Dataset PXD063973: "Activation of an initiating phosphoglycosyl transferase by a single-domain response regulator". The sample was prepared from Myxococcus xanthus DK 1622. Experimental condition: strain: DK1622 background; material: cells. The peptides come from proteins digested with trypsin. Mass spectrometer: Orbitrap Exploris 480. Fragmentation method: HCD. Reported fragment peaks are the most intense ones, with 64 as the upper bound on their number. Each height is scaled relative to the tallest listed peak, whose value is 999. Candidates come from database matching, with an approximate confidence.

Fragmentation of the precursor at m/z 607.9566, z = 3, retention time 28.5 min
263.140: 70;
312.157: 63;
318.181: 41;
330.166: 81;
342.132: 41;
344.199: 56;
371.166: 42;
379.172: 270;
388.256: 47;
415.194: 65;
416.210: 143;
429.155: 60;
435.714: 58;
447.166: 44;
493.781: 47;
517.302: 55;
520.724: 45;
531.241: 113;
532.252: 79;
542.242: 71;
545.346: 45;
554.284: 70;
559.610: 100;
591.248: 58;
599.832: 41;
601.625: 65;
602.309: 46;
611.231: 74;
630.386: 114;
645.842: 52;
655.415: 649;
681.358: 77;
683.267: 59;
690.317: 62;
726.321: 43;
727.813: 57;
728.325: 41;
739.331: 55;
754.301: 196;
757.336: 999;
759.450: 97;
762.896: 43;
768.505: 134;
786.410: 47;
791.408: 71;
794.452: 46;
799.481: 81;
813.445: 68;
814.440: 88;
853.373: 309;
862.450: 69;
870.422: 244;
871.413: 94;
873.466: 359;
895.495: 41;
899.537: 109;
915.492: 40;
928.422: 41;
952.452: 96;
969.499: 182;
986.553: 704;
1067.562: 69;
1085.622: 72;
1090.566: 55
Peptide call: YGGEEFAVVLPEDGPDK
Confidence: high, 90%
Mods: none; Mass error: +0.6 ppm; Intensity explained: 34%; Cleavages seen: 7 of 16; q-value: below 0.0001; From protein: diguanylate cyclase (MXAN_1525, Q1DC46); Order not fixed by the main ion series: Y1-F6, P11-E12, G14-K17
Fragment annotation: 757.34 = y7 | 853.37 = b8 | 379.17 = y7++ | 870.42 = y8 | 754.30 = b7 | 416.21 = y4 | 531.24 = y5 | 611.23 = int(PEDGPD) | 683.27 = b6 | 435.71 = y8++ | 739.33 = y7-H2O | 342.13 = int(PED) | 318.18 = int(FAV)